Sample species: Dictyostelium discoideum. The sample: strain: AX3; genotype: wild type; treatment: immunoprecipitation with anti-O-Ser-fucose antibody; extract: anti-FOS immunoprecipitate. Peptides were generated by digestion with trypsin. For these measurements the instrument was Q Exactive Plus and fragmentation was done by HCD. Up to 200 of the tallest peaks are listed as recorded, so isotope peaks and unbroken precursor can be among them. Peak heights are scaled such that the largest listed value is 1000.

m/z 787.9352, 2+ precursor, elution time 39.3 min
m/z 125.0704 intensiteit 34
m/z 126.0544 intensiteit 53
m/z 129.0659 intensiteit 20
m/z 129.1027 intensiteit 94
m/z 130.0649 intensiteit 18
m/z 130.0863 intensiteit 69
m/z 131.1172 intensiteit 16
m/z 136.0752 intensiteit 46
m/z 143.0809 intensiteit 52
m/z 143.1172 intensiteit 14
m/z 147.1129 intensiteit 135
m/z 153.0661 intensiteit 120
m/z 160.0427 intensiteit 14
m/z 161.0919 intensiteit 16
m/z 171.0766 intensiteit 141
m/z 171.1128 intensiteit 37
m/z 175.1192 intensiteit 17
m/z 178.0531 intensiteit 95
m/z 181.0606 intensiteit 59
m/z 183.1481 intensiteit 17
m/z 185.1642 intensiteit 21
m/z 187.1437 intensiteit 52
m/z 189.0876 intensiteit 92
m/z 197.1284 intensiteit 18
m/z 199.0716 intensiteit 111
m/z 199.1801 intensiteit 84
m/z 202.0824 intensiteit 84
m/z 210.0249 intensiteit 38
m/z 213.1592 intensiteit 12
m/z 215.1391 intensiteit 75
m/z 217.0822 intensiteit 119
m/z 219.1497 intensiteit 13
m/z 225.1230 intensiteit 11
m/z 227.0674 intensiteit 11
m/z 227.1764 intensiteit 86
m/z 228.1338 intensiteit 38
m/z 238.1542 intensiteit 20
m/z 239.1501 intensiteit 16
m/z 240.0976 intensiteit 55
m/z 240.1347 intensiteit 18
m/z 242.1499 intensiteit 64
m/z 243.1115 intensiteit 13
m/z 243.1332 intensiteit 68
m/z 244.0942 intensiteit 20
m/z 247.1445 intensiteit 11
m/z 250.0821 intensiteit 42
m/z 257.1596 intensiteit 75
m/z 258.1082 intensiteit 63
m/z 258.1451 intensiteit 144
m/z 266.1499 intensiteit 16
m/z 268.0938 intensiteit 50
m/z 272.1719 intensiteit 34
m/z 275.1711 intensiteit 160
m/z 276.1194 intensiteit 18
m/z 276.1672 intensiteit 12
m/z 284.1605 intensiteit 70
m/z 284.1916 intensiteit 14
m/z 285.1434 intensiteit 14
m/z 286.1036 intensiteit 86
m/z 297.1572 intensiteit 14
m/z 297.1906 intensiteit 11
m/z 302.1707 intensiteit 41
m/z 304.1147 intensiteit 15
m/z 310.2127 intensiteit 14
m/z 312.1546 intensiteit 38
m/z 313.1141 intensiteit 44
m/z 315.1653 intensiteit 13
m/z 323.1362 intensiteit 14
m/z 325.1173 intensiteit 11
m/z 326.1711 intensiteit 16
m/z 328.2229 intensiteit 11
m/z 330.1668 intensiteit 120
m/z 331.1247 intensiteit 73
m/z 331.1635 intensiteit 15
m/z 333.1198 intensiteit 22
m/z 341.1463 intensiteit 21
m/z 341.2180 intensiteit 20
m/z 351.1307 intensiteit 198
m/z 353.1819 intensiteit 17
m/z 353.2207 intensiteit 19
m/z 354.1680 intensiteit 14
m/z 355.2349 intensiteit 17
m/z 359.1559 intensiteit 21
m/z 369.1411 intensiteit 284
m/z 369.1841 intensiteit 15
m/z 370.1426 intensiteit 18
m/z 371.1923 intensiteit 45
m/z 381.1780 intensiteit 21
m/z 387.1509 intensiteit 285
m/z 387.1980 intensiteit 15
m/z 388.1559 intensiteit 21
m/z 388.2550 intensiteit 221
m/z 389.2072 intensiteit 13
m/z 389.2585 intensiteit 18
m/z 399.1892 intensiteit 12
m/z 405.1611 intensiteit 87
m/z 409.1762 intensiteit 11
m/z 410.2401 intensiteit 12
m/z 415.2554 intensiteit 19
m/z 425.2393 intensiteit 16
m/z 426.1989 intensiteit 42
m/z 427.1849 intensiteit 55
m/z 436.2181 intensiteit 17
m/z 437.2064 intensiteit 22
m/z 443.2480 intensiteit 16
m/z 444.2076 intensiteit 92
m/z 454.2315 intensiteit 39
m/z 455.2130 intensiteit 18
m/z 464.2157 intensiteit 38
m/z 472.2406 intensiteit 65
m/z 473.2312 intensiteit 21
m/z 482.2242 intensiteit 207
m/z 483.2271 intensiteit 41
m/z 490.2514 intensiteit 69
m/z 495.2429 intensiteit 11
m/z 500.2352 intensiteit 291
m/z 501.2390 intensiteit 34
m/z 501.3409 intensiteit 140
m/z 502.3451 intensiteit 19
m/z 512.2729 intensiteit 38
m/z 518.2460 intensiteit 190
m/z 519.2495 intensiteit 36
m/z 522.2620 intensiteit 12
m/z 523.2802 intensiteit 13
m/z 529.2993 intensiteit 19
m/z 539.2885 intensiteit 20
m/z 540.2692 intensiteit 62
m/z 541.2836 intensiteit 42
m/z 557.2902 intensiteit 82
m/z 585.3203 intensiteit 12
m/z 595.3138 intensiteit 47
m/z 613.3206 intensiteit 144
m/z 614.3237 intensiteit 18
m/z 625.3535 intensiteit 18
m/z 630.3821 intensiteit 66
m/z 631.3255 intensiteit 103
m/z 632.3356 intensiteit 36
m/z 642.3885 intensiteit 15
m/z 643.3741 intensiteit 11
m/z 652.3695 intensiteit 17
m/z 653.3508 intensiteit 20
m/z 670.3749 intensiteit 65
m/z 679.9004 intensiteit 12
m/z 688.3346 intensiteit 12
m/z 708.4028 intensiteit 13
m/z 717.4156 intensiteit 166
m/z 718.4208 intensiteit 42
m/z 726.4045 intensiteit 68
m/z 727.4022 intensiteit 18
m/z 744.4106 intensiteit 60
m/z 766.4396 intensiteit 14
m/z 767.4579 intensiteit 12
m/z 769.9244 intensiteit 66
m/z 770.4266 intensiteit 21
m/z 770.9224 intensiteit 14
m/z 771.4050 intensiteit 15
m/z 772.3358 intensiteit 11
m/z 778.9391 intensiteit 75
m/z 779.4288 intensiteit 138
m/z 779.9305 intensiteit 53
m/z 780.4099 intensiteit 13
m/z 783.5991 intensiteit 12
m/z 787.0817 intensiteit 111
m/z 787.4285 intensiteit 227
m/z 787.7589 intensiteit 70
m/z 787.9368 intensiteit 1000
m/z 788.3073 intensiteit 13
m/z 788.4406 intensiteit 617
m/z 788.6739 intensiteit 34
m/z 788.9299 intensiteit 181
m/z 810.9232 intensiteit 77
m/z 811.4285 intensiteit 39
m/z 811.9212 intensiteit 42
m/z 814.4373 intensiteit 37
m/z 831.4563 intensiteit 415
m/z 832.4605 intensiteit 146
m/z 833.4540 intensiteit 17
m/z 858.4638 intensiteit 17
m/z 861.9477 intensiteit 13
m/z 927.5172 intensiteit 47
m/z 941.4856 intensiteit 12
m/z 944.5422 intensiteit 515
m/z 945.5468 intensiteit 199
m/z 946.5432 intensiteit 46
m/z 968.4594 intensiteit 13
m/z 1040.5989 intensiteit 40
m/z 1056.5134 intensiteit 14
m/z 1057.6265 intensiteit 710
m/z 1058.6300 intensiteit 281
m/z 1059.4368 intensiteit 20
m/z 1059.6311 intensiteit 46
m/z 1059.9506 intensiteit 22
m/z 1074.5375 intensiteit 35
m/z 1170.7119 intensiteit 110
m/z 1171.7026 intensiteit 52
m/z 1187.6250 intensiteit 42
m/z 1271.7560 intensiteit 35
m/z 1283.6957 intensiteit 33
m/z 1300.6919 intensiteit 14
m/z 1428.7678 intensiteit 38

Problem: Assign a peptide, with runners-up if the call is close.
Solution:
1. ESSTIILNSELLQK (0.99)

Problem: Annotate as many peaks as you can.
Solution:
129.1027: y(1)-18
130.0863: y(1)-17
147.1129: y(1)
187.1437: internal-TI-28
189.0876: a(2)
197.1284: internal-TI-18
199.0716: b(2)-18
199.1801: internal-II-28
202.0824: internal-NS
215.1391: internal-TI
217.0822: b(2)
225.1230: internal-EL-18
227.1764: internal-II
228.1338: internal-LN
242.1499: internal-LQ
243.1332: internal-EL
257.1596: y(2)-18
258.1451: y(2)-17
275.1711: y(2)
276.1194: a(3)
284.1605: internal-STI-18
286.1036: b(3)-18
297.1572: internal-LNS-18
302.1707: internal-STI
304.1147: b(3)
310.2127: internal-TII-18
312.1546: internal-SEL-18
313.1141: internal-NSE-18
315.1653: internal-LNS
328.2229: internal-TII
330.1668: internal-SEL
331.1247: internal-NSE
341.2180: internal-ILN
355.2349: internal-LLQ
387.1509: b(4)-18
388.1559: b(4)-18 isotope
388.2550: y(3)
389.2585: y(3) isotope
405.1611: b(4)
415.2554: internal-STII
443.2480: internal-SELL
444.2076: internal-LNSE
490.2514: a(5)
500.2352: b(5)-18
501.2390: b(5)-18 isotope
501.3409: y(4)
502.3451: y(4) isotope
518.2460: b(5)
519.2495: b(5) isotope
613.3206: b(6)-18
614.3237: b(6)-18 isotope
630.3821: y(5)
631.3255: b(6)
679.9004: y(12)^2+
717.4156: y(6)
718.4208: y(6) isotope
726.4045: b(7)-18
727.4022: b(7)-18 isotope
744.4106: b(7)
778.9391: p-18^2+
779.4288: p-17^2+
779.9305: p-17^2+ isotope
787.9368: p^2+
788.4406: p^2+ isotope
814.4373: y(7)-17
831.4563: y(7)
832.4605: y(7) isotope
858.4638: b(8)
927.5172: y(8)-17
944.5422: y(8)
945.5468: y(8) isotope
946.5432: y(8) 2nd isotope
1040.5989: y(9)-17
1056.5134: b(10)-18
1057.6265: y(9)
1058.6300: y(9) isotope
1059.6311: y(9) 2nd isotope
1074.5375: b(10)
1170.7119: y(10)
1187.6250: b(11)
1271.7560: y(11)
1300.6919: b(12)
1428.7678: b(13)

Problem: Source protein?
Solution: ATP synthase F(1) complex subunit epsilon, mitochondrial (atp5f1e, Q75JK6), residues 54 to 67.